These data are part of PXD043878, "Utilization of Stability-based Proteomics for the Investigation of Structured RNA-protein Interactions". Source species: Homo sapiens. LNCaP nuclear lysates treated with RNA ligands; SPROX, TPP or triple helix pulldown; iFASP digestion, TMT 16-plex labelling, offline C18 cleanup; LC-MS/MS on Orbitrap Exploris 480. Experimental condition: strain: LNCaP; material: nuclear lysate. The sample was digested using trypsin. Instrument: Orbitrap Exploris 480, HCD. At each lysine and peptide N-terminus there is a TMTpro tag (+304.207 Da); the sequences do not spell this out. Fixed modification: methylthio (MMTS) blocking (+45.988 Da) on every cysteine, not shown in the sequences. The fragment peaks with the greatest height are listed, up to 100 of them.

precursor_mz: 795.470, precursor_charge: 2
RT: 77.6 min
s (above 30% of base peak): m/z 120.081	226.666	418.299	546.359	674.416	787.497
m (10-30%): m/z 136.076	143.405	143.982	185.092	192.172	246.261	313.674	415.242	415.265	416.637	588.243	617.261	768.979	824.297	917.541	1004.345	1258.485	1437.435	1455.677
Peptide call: IQQIETTLNIL [very low]
Fragment ions:
- 418.299: b1 +I
- 546.359: b2 +Q
- 674.416: b3 +Q
- 787.497: b4 +I